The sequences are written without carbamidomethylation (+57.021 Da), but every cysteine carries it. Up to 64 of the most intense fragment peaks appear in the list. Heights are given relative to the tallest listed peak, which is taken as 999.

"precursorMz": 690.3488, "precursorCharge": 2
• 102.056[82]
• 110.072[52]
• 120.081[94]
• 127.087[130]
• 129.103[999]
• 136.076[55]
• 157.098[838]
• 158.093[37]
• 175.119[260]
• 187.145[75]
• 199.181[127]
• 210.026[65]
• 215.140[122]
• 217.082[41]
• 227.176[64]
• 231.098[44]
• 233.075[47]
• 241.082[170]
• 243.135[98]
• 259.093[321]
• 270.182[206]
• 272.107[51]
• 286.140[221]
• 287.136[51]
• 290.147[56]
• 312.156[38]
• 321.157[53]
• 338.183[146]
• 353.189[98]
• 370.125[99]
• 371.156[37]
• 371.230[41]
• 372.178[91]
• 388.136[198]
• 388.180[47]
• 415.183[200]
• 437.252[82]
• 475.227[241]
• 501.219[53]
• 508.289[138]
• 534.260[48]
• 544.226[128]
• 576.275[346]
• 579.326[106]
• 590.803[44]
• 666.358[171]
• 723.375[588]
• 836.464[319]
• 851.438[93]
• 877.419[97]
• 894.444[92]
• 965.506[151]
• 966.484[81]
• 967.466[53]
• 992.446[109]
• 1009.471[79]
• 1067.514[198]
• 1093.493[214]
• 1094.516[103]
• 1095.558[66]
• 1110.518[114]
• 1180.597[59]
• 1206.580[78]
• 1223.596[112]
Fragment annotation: {"175.119": "y1 +R", "338.183": "y2 +Y", "437.252": "y3 +V", "508.289": "y4 +A", "579.326": "y5 +A", "666.358": "y6 +S", "723.375": "y7 +G", "836.464": "y8 +L", "965.506": "y9 +E", "1223.596": "y11 +EE", "157.098": "b1 +(+43.01)-I", "286.140": "b2 +E", "415.183": "b3 +E", "544.226": "b4 +E", "158.093": "y1-NH3", "321.157": "y2-NH3", "353.189": "y7-H2O^2+", "129.103": "a1", "215.140": "int EL-CO", "231.098": "int EE-CO", "241.082": "int EE-H2O", "243.135": "int EL", "259.093": "int EE", "287.136": "int GSAA", "370.125": "int EEE-H2O", "372.178": "int EEL", "388.136": "int EEE", "501.219": "int EEEL", "102.056": "immonium E", "136.076": "immonium Y"}
Plausible peptides:
1. (+43.01)-IEEELGSAAVYR (prob. 90%)
Modified residues: carbamylation on the N-terminus
Formula: C59H94N16O22
Precursor error: +7.4 ppm
Share of listed intensity explained: 65%
Taxon: Candidatus Nitrospira
Neutral mass: 1378.683 Da
Order taken from the database: none

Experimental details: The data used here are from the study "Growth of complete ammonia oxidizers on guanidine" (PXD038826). The biological material was derived from Candidatus Nitrospira inopinata. Proteins were subjected to digestion with trypsin. Mass spectrometer: Q Exactive HF. Fragmentation method: HCD.